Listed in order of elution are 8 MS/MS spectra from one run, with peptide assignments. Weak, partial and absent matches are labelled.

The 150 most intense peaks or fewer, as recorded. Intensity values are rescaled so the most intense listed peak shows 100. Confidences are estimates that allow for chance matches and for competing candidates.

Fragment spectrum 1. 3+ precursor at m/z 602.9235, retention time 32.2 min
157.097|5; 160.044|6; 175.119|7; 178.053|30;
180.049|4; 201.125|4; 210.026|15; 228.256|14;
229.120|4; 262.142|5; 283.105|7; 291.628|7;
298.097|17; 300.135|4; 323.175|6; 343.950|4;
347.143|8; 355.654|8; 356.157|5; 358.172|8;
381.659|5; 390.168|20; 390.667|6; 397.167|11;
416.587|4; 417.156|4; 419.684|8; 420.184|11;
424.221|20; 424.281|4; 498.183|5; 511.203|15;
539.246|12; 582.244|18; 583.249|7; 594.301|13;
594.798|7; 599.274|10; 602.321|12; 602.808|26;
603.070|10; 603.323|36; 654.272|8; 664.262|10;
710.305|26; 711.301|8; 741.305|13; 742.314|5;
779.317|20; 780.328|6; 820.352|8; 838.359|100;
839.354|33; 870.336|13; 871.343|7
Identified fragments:
y4	424.221
y5 +D	539.246
y6 +D	654.272
y7 +S	741.305
y8 +P	838.359
y8^2+	419.684
b2 +C[+57.0215]H	298.097
b3 +V	397.167
b4 +N	511.203
b5 +A	582.244
b5^2+	291.628
b6 +Q	710.305
b6^2+	355.654
b7 +C[+57.0215]	870.336
y8-H2O	820.352
b6-NH3^2+	347.143
b6^2+ isotope	356.157
b5 isotope	583.249
y7 isotope	742.314
b7 isotope	871.343
First choice: C[+57.0215]HVNAQC[+57.0215]VPSDDGGYK - 0.99
Formula: C73H111N23O27S2
Bonds covered: 11 of 15
Peptide ends: one end was not made by the enzyme

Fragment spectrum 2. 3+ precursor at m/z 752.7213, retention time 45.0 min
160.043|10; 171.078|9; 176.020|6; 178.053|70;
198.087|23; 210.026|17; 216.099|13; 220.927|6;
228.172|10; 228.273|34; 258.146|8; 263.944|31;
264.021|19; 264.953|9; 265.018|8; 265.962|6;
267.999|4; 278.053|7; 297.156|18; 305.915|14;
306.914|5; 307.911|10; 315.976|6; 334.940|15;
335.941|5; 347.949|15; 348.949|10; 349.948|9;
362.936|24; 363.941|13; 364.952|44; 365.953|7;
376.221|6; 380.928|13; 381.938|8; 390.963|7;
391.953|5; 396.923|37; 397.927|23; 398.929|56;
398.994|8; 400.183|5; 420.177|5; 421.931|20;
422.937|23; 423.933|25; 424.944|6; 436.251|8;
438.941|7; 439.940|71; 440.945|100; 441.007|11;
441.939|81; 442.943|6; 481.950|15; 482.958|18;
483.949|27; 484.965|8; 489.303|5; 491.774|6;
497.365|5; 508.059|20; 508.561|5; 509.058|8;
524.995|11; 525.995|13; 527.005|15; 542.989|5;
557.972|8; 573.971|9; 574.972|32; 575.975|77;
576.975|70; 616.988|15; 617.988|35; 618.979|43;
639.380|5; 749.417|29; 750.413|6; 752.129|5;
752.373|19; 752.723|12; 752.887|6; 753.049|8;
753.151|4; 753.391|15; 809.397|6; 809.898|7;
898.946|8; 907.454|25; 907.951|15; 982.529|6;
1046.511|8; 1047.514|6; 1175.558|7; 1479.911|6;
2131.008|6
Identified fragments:
y3 +TQK	376.221
y4 +L	489.303
y6 +PY	749.417
y8 +C[+57.0215]H	1046.511
y9 +E	1175.558
y13^2+	809.397
y15^2+ +PV	907.454
b2 +[+57.0215]-AS	216.099
b6	639.380
b9 +TNQ	982.529
b9^2+	491.774
y2-NH3	258.146
y15-NH3^2+	898.946
b2-H2O	198.087
b3-H2O	297.156
precursor^3+	752.723
y6 isotope	750.413
y13^2+ isotope	809.898
y15^2+ isotope	907.951
y8 isotope	1047.514
First choice: [+57.0215]-ASVKPVTNQVEC[+57.0215]HPYLTQK - 0.35

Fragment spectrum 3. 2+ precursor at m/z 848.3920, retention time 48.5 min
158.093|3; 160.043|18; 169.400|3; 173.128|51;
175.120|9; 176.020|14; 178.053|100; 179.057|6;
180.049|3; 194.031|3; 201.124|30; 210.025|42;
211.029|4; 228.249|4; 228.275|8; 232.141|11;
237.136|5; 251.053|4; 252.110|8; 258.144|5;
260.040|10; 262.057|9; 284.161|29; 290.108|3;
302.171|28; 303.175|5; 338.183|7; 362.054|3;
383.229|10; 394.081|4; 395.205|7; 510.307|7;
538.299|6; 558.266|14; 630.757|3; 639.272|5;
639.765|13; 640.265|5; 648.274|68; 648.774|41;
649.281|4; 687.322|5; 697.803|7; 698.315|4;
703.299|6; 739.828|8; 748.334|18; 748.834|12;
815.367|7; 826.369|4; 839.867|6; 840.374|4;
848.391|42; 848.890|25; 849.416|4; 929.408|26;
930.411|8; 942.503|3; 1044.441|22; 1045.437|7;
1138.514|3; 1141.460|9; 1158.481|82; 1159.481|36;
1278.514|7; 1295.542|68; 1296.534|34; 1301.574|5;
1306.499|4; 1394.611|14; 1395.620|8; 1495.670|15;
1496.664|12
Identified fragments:
y1 +R	175.120
y2 +G	232.141
y3 +Y	395.205
y4 +Y	558.266
y6 +QE	815.367
y7 +N	929.408
y8 +D	1044.441
y9 +N	1158.481
y10 +H	1295.542
y10^2+	648.274
y11 +V	1394.611
y11^2+	697.803
y12 +T	1495.670
y12^2+	748.334
b2 +TV	201.124
b3 +T	302.171
b5 +VH	538.299
b10	1138.514
b11 +Y	1301.574
y1-NH3	158.093
y9-NH3	1141.460
y10-NH3	1278.514
y10-H2O^2+	639.272
y10-NH3^2+	639.765
b3-H2O	284.161
b4-H2O	383.229
a2	173.128
a5	510.307
precursor^2+	848.391
int. VH	237.136
int. HN	252.110
int. TVH	338.183
b3 isotope	303.175
y10-NH3^2+ isotope	640.265
y10^2+ isotope	648.774
y10^2+ 2nd isotope	649.281
y12^2+ isotope	748.834
precursor^2+ isotope	848.890
y7 isotope	930.411
y8 isotope	1045.437
y9 isotope	1159.481
y10 isotope	1296.534
y11 isotope	1395.620
y12 isotope	1496.664
First choice: TVTVHNDNQEYYGR - 0.99
Formula: C72H106N22O26
Bonds covered: 11 of 13
Peptide ends: one end was not made by the enzyme

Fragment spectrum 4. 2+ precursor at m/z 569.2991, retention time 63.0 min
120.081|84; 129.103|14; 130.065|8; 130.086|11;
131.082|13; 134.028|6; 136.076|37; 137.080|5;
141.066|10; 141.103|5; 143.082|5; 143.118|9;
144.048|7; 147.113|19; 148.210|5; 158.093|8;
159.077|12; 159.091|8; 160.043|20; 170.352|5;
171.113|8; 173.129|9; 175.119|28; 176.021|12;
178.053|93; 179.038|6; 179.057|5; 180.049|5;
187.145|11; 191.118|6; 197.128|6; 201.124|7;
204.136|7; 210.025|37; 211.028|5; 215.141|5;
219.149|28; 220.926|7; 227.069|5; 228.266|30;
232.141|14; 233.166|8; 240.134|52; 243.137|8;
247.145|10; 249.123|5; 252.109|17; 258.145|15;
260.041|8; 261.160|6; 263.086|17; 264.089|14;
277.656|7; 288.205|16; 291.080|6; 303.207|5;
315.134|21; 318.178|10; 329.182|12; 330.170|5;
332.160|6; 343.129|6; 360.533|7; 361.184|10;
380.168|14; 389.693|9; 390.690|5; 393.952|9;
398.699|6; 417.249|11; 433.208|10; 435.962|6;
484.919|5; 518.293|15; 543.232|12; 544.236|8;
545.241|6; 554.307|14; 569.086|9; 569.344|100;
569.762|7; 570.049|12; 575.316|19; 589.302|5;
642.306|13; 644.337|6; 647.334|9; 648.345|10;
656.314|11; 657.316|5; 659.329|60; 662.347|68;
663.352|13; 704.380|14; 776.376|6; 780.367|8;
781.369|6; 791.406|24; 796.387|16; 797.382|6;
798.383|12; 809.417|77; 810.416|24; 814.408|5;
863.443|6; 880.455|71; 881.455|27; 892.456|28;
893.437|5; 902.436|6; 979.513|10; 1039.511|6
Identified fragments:
y1 +R	175.119
y2 +G	232.141
y3 +E	361.184
y5 +TL	575.316
y6 +S	662.347
y7 +F	809.417
y8 +A	880.455
b2 +GT	159.077
b3 +V	258.145
b4 +A	329.182
y1-NH3	158.093
y6-H2O	644.337
y7-H2O	791.406
b2-H2O	141.066
b3-H2O	240.134
a2	131.082
imm. F	120.081
y6 isotope	663.352
y7 isotope	810.416
y8 isotope	881.455
First choice: GTVAFSTLEGR - 0.99
Formula: C49H80N14O17
Bonds covered: 8 of 10

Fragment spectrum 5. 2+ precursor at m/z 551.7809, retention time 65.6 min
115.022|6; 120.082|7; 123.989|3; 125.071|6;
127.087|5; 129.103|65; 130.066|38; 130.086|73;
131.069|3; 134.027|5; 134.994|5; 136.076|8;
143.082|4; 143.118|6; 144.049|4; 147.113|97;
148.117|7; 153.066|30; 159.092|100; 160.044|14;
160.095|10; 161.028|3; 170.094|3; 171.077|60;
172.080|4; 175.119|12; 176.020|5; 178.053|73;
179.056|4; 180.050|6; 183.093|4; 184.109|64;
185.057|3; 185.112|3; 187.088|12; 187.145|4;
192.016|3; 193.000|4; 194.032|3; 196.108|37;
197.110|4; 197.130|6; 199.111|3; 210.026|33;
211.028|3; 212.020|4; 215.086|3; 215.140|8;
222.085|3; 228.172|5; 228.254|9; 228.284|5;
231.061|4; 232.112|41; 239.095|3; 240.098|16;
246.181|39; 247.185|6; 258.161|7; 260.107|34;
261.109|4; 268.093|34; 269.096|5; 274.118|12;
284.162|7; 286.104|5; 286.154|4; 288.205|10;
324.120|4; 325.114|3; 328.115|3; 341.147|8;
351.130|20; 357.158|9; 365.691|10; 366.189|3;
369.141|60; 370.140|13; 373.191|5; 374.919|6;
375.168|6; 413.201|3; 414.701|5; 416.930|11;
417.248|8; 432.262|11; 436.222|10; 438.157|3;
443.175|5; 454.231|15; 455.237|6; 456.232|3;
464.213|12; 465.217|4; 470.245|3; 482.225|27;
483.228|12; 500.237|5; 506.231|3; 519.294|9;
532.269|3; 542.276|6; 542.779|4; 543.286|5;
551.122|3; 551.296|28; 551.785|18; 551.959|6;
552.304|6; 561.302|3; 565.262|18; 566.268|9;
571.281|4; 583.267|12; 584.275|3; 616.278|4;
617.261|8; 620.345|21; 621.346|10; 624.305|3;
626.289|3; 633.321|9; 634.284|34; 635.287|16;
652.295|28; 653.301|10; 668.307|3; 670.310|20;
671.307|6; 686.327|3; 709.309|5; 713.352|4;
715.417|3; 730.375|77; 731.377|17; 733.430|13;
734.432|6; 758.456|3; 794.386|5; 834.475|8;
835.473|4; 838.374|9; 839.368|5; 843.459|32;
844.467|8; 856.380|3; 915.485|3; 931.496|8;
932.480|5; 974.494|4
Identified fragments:
y1 +R	175.119
y2 +L	288.205
y3 +E	417.248
y4 +D	532.269
y5 +T	633.321
y6 +P	730.375
y6^2+	365.691
y7 +L	843.459
y8 +M	974.494
b2 +[+57.0215]-AM	260.107
b3 +L	373.191
b4 +P	470.245
y6-NH3	713.352
b6-H2O	668.307
a2	232.112
precursor^2+	551.785
b2 isotope	261.109
y6^2+ isotope	366.189
y6 isotope	731.377
y7 isotope	844.467
First choice: [+57.0215]-AMLPTDELR - 0.80

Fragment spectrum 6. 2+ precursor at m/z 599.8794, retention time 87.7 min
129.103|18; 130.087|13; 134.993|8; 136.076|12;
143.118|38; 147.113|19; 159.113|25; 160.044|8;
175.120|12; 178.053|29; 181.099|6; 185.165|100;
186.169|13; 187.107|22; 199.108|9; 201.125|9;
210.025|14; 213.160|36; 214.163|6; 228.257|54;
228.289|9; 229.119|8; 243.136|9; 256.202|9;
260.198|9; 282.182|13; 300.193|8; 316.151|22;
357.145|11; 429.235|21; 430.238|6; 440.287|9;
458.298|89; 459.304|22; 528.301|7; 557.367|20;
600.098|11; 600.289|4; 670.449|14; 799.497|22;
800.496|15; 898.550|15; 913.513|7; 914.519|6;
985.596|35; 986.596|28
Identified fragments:
y1 +K	147.113
y2 +I	260.198
y4 +PT	458.298
y5 +V	557.367
y6 +I	670.449
y7 +E	799.497
y9 +SV	985.596
b2 +IV	213.160
b3 +S	300.193
b5 +VE	528.301
y1-H2O	129.103
y1-NH3	130.087
y4-H2O	440.287
b3-H2O	282.182
a2	185.165
int. VS-CO	159.113
int. PT-H2O	181.099
int. VS	187.107
int. PT	199.108
int. VE-CO	201.125
int. VE	229.119
int. EI	243.136
int. SVE	316.151
int. SVEI	429.235
a2 isotope	186.169
b2 isotope	214.163
int. SVEI isotope	430.238
y4 isotope	459.304
y7 isotope	800.496
y9 isotope	986.596
First choice: IVSVEIVPTIK at M+1 - 0.99
Formula: C56H100N12O16
Bonds covered: 8 of 10

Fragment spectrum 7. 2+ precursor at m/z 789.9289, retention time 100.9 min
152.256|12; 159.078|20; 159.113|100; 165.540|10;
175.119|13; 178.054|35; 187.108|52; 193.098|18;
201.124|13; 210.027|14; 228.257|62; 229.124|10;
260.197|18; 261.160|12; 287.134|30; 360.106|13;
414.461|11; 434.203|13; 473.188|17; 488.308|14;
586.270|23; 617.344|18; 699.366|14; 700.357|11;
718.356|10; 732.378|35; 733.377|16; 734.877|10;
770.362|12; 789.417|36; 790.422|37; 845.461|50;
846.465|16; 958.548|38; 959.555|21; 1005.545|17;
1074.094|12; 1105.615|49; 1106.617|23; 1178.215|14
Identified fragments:
y2 +LK	260.197
y4 +DI	488.308
y6 +DE	732.378
y7 +I	845.461
y8 +L	958.548
y9 +F	1105.615
b2 +SV	187.108
a2	159.113
int. TG	159.078
int. VT	201.124
int. FL	261.160
int. TGQ	287.134
int. DED	360.106
int. TGQF	434.203
int. IDED	473.188
y6 isotope	733.377
y7 isotope	846.465
y8 isotope	959.555
y9 isotope	1106.617
First choice: SVTGQFLIDEDILK at M+1 - 0.99
Formula: C71H116N16O24
Bonds covered: 7 of 13

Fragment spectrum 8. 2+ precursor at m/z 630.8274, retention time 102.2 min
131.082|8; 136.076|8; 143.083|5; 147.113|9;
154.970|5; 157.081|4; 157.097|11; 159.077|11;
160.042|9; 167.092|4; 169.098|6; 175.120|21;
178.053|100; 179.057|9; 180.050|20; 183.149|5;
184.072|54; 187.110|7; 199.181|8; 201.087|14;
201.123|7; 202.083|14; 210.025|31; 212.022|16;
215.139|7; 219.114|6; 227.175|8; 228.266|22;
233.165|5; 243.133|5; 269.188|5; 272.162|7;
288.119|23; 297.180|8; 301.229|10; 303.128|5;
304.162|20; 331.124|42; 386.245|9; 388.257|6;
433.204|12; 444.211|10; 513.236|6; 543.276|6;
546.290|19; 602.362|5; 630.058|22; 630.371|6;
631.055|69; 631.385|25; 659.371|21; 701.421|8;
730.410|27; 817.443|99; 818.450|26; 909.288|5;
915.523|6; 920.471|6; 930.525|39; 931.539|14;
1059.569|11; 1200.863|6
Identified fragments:
y1 +R	175.120
y2 +E	304.162
y3 +E	433.204
y4 +L	546.290
y5 +I	659.371
y6 +A	730.410
y7 +S	817.443
y8 +I	930.525
y9 +E	1059.569
b2 +[+43.0058]-SA	202.083
b3 +E	331.124
b4 +I	444.211
b2-H2O	184.072
b5-H2O	513.236
a3	303.128
int. SA-CO	131.082
int. SA	159.077
int. IL-CO	199.181
int. AE	201.087
int. IS	201.123
int. EI-CO	215.139
int. IL	227.175
int. EI	243.133
int. ISA	272.162
y7 isotope	818.450
First choice: [+43.0058]-SAEISAILEER - 0.90
Formula: C52H89N15O21
Bonds covered: 9 of 10

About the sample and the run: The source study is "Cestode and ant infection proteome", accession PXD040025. The sample comes from Temnothorax nylanderi. Haemolymph in ammonium bicarbonate, reduced (DTT), alkylated (iodoacetamide), LysC/trypsin digested, C18 StageTip; nanoLC 50 cm C18, 90 min gradient, Orbitrap Exploris 480 Top20 DDA with HCD. Proteins were subjected to digestion with trypsin. The experiment used HCD for fragmentation.